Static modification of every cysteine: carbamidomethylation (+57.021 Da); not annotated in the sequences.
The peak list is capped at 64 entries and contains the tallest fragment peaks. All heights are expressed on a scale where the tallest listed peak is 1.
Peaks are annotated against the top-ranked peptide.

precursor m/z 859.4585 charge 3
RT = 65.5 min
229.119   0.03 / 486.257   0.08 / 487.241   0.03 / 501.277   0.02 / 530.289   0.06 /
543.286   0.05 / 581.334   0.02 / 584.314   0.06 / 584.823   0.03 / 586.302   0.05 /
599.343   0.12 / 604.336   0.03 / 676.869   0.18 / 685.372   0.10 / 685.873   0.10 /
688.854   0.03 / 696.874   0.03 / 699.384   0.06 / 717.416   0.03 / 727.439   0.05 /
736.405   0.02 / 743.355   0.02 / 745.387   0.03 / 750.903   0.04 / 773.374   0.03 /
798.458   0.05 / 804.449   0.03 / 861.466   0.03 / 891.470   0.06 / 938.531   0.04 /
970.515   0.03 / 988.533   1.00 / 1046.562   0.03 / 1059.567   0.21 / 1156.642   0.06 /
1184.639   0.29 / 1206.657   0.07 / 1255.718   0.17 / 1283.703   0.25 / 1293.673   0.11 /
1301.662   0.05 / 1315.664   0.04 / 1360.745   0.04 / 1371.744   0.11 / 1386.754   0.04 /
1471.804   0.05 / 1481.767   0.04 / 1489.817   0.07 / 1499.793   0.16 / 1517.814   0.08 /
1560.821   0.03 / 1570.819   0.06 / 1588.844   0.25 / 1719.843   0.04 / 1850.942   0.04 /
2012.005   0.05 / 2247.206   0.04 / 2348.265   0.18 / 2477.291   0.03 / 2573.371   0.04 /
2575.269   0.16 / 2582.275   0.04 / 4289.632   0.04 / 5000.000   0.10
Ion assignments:
- 604.336: y5
- 717.416: y6
- 804.449: y7
- 891.470: y8
- 988.533: y9
- 1059.567: y10
- 530.289: y10^2+
- 1293.673: y12
- 696.874: y13^2+
- 2247.206: y21
- 2348.265: y22
- 2477.291: y23
- 229.119: b2
- 486.257: b5
- 599.343: b6
- 727.439: b7
- 938.531: b9
- 543.286: b10^2+
- 1184.639: b11
- 1283.703: b12
- 685.873: b13^2+
- 1517.814: b14
- 1588.844: b15
- 970.515: y9-H2O
- 581.334: b6-H2O
- 584.314: b11-NH3^2+
- 676.869: b13-H2O^2+
- 1499.793: b14-H2O
- 750.903: b14-NH3^2+
- 1570.819: b15-H2O
- 1156.642: a11
- 1255.718: a12
- 1489.817: a14
Candidate peptides:
* VETGVLKPNM[Oxidation]VVSFAPSSLQTEVK [0.99]
Molecular formula: C114H190N28O37S | Theoretical neutral mass: 2575.3567 Da | Precursor mass error: -1.2 ppm | Intensity explained: 73% | Bond coverage: 17 of 23 | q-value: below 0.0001 | Source protein: Elongation factor 1-alpha (XAT740_LOCUS48104, A0A816B8C7) | Protein positions: 63-86 | Observed mass: 2575.354 Da | Order not shown by the fragments: G4-V5, P8-N9, Q20-K24

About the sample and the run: The sample is from Adineta vaga. The sample: material: whole animal soluble protein extract. Enzymatic digestion was performed using trypsin. Instrument: timsTOF Pro.